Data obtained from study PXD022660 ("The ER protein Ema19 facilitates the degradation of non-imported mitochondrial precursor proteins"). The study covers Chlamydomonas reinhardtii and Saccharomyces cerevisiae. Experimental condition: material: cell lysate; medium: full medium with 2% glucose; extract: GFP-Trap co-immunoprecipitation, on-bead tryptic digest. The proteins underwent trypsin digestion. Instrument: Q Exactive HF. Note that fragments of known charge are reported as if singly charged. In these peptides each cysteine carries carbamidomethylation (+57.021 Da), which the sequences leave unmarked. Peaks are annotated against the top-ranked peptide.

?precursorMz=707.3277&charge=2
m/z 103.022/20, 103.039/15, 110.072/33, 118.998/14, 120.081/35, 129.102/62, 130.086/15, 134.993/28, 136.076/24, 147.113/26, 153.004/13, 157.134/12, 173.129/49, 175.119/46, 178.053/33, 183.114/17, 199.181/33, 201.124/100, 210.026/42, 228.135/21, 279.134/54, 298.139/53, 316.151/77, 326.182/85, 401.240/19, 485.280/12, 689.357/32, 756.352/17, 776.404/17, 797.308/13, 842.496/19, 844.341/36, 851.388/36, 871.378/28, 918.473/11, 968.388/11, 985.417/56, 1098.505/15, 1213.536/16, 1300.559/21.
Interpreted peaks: 201.124 b2, 326.182 y3, 316.151 b3, 985.417 y9, 298.139 b3-18, 173.129 a2, 110.072 imm H, 871.378 y8, 1300.559 y12, 228.135 internal IN, 183.114 b2-18, 756.352 y7, 1213.536 y11, 1098.505 y10, 968.388 y9-17
Sequence: ISDINDDDSIHGL
Assignment confidence: 99%
Lower-ranked matches: none
Molecular formula: C58H92N16O25
Theoretical neutral mass: 1412.6420 Da
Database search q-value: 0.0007
Specificity: one end was not made by the enzyme
Stretches of unproven order: D7-I10, H11-L13